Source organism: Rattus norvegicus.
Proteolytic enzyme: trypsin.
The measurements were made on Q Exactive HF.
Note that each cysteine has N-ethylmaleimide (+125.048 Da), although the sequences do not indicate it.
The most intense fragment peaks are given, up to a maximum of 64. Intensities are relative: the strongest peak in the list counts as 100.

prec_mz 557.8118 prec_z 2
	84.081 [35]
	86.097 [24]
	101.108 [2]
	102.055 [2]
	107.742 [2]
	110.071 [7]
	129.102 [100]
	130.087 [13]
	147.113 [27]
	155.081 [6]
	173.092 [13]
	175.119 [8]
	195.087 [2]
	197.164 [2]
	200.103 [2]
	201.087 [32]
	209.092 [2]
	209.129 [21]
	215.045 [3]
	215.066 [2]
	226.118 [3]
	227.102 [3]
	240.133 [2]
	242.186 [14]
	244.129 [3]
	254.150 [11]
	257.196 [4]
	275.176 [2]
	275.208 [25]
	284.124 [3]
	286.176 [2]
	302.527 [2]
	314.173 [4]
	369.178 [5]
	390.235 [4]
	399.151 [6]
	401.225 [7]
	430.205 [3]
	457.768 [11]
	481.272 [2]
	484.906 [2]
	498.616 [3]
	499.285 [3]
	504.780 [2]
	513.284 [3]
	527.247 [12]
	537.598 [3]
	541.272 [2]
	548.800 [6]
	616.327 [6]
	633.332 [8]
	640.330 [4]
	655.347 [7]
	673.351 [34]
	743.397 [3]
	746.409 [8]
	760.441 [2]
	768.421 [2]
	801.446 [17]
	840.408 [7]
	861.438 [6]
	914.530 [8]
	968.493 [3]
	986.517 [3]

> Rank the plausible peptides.
AEIKGPEDKK - probable

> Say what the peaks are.
84.081: immonium K-NH3; 86.097: immonium L/I; 101.108: immonium K; 102.055: immonium E; 129.102: y(1)-H2O; 130.087: y(1)-NH3; 147.113: y(1); 155.081: int GP; 173.092: a(2); 201.087: b(2); 209.092: int PE-H2O; 227.102: int PE; 242.186: int IK; 244.129: int DK; 257.196: y(2)-H2O; 275.208: y(2); 284.124: int GPE; 286.176: a(3); 314.173: b(3); 390.235: y(3); 399.151: int GPED; 401.225: y(7)^2; 457.768: y(8)^2; 481.272: b(5)-H2O; 499.285: b(5); 513.284: y(9)-H2O^2; 548.800: prec-H2O^2; 616.327: y(5); 655.347: y(6)-H2O; 673.351: y(6); 801.446: y(7); 840.408: b(8); 914.530: y(8)

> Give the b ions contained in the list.
b2, b3, b5 and b8.

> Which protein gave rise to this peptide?
ATP synthase F(1) complex subunit gamma, mitochondrial (Atp5f1c, P35435), residues 55 to 64; number of other genes with the same peptide: 1.

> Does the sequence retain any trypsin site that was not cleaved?
Cleavage did not occur after K4 and K9; the total is 2.